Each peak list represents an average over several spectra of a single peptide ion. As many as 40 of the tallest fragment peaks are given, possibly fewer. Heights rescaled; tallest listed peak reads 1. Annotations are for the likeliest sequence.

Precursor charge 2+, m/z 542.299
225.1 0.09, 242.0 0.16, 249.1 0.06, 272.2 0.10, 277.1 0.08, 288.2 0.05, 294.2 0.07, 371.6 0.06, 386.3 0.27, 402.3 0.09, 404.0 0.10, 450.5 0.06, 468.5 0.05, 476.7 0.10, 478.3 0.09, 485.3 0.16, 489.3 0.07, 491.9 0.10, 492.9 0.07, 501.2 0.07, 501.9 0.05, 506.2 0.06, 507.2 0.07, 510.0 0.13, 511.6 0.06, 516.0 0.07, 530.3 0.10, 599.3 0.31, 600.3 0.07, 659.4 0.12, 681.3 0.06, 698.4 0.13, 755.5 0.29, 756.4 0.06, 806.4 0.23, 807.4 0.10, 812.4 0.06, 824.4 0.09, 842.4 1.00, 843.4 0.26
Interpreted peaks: y2 272.2; y5 599.3; y7 755.5; y8 842.4; b8 812.4; y8-H2O 824.4; b2-NH3 225.1; y3 or b4 386.3; y4 or b5 485.3; y6 or b7 698.4; y5 M+1 600.3; y7 M+1 756.4; y8 M+1 843.4
Proposed peptides:
* LQSGVNVNPR - 0.99
Calculated mass: 1082.5833 Da
Intensity explained: 56%
Source protein: PDZ domain-containing protein C23G3.12c (SPAC23G3.12c, Q9P7S1)
Protein positions: 731-740
Protein's organism: Schizosaccharomyces pombe

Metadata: Sample origin: Schizosaccharomyces pombe. These are CID spectra. Fragment masses are of low resolution, good to about 0.5 m/z.